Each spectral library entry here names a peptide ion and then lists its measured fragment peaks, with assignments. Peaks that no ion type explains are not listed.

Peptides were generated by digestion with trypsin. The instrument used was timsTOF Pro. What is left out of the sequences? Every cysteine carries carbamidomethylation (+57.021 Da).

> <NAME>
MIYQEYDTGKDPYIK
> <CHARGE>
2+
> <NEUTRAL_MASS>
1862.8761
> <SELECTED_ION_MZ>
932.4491
No.;mz;abundance;Annotation
1;520.313;86;y4
2;536.246;36;b4
3;665.299;65;b5
4;712.807;12;b12-NH3++
5;720.349;11;y12-NH3++
6;820.449;13;y7
7;828.352;14;b6
8;866.925;52;y14++
9;921.507;10;y8
10;1344.587;12;b11
11;1619.754;69;y13
12;1863.882;1000;parent
$$$$
Probability correct: 99%